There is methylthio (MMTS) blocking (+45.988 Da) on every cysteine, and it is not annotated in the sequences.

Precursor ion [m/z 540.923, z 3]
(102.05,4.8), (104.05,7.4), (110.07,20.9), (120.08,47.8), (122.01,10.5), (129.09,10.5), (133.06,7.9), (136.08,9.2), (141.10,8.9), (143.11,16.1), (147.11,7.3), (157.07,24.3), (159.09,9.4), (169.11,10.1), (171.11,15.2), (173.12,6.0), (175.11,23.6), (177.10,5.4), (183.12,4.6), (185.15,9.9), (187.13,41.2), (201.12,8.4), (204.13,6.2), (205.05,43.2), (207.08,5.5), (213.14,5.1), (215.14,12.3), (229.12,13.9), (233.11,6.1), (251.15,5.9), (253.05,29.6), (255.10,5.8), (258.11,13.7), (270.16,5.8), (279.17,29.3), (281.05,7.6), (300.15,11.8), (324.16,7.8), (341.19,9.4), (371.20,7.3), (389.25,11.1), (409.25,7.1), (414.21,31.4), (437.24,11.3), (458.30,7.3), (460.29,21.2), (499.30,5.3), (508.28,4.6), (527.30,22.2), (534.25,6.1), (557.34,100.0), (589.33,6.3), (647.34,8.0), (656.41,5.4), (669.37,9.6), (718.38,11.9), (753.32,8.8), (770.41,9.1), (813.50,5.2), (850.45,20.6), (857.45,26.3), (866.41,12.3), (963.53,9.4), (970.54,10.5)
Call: CMLDAALSTLNTHGK (99%)
Formula: C66H113N19O22S3; Calculated mass: 1619.7470 Da; Explained intensity: 17%; Bonds covered: 8 of 14; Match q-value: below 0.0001; Organism: Gallus gallus
Identified fragments: 147.11 -> y(1) +K | 204.13 -> y(2) +G | 341.19 -> y(3) +H | 669.37 -> y(6) +LNT | 770.41 -> y(7) +T | 857.45 -> y(8) +S | 970.54 -> y(9) +L | 281.05 -> b(2) +CM | 122.01 -> a(1) | 253.05 -> a(2) | 104.05 -> imm(M) | 110.07 -> imm(H)

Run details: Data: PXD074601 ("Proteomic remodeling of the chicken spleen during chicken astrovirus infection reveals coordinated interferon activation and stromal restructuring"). Sample organism: Gallus gallus. Experimental condition: strain: specific-pathogen-free White Leghorn; material: spleen; time: 4 days post-infection. The digestion used trypsin. Recorded on Q Exactive.